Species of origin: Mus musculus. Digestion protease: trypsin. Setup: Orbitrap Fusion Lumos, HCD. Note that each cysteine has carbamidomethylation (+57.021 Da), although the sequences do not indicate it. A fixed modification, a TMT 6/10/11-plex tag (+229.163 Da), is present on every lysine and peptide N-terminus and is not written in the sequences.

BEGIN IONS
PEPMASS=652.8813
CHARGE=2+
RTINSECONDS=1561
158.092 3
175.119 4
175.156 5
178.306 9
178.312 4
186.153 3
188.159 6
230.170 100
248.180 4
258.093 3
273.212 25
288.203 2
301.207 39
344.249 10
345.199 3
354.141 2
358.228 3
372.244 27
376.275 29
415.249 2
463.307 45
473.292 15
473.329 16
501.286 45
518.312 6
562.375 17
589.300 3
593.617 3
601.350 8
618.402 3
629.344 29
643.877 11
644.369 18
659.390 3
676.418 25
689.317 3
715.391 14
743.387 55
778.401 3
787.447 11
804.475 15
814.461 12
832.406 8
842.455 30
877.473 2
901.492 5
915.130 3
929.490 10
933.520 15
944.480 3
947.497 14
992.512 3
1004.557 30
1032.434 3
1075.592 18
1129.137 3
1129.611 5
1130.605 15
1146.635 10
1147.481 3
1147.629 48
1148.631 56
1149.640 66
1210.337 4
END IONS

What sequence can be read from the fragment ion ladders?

Precursor m/z 652.8813, charge 2+, neutral mass 1303.748 Da.

Stepping through the y ions from the C-terminus, beginning from water plus a proton (19.018):
y1 376.275: +357.257 = K(+229.16)
y2 463.307: +87.032 = S
y3 562.375: +99.068 = V
y4 676.418: +114.043 = N
y5 804.475: +128.057 = Q
y6 933.520: +129.045 = E
y7 1004.557: +71.037 = A
MH+ - last y ion: 300.20 = A with the terminal +229.16

b series, read from the N-terminus, beginning at a proton (1.007):
b1 301.207: +300.200 = A with the terminal +229.16
b2 372.244: +71.037 = A
b3 501.286: +129.042 = E
b4 629.344: +128.058 = Q
b5 743.387: +114.043 = N
b6 842.455: +99.068 = V
b7 929.490: +87.035 = S
Final b -> MH+ less water: 357.25 = K(+229.16)

Record: peptide AAEQNVSK, matched; mass 1303.750 Da, calculated.

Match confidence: firm, 99%
Interpreted peaks: 230.170 [intact tag] | 743.387 [b5] | 463.307 [y2] | 501.286 [b3] | 301.207 [b1] | 842.455 [b6] | 1004.557 [y7] | 376.275 [y1] | 629.344 [b4] | 372.244 [b2] | 273.212 [a1] | 676.418 [y4] | 644.369 [p-NH3^2+] | 562.375 [y3] | 804.475 [y5] | 933.520 [y6] | 473.292 [a3] | 715.391 [a5] | 814.461 [a6] | 643.877 [p-H2O^2+] | 787.447 [y5-NH3] | 344.249 [a2] | 929.490 [b7] | 601.350 [a4] | 901.492 [a7] | 659.390 [y4-NH3]